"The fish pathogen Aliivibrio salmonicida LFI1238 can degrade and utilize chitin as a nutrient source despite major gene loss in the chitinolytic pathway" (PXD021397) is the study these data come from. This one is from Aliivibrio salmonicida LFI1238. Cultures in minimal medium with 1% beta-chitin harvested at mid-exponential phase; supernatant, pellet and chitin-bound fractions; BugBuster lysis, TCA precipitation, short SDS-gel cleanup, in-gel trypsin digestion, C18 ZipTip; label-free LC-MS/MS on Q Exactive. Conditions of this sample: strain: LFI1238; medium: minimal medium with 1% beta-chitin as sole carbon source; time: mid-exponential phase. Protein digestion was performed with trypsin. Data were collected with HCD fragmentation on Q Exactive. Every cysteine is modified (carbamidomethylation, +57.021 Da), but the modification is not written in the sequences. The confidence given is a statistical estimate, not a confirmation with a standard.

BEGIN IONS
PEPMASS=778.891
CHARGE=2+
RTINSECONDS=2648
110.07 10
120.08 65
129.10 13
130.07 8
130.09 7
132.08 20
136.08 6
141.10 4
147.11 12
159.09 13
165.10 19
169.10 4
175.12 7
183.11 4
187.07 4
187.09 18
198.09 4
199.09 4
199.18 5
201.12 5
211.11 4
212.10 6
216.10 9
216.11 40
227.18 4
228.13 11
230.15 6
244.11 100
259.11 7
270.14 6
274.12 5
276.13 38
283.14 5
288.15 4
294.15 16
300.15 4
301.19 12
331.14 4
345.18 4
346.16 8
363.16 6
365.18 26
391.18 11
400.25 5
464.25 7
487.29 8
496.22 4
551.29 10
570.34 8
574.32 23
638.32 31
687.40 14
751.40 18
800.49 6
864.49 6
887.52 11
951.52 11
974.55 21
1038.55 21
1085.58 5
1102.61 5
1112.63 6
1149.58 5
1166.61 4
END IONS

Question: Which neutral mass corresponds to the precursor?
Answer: It comes to 1555.767 Da, via (m/z − 1.00728) × 2.

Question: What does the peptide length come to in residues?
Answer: The peptide has 14 residues.

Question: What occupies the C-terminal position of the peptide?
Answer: Lysine [K].

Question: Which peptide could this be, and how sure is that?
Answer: GWFQSSLISSVAM[Oxidation]K
ID confidence: 0.99
Next best: none

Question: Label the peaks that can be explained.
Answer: 120.08 is immonium F | 129.10 is y1-H2O | 130.09 is y1-NH3 | 147.11 is y1 | 159.09 is immonium W | 183.11 is internal SL-H2O | 198.09 is internal QS-H2O | 199.18 is internal LI-CO | 201.12 is internal SL | 216.10 is internal QS | 216.11 is a2 | 227.18 is internal LI | 230.15 is y2-CH4SO | 244.11 is b2 | 270.14 is internal SSL-H2O | 276.13 is internal FQ | 288.15 is internal SSL | 294.15 is y2 | 301.19 is y3-CH4SO | 345.18 is internal SSVA | 363.16 is internal FQS | 365.18 is y3 | 391.18 is b3 | 400.25 is y4-CH4SO | 464.25 is y4 | 487.29 is y5-CH4SO | 551.29 is y5 | 574.32 is y6-CH4SO | 638.32 is y6 | 687.40 is y7-CH4SO | 751.40 is y7 | 800.49 is y8-CH4SO | 864.49 is y8 | 887.52 is y9-CH4SO | 951.52 is y9 | 974.55 is y10-CH4SO | 1038.55 is y10 | 1102.61 is y11-CH4SO | 1149.58 is y11-NH3 | 1166.61 is y11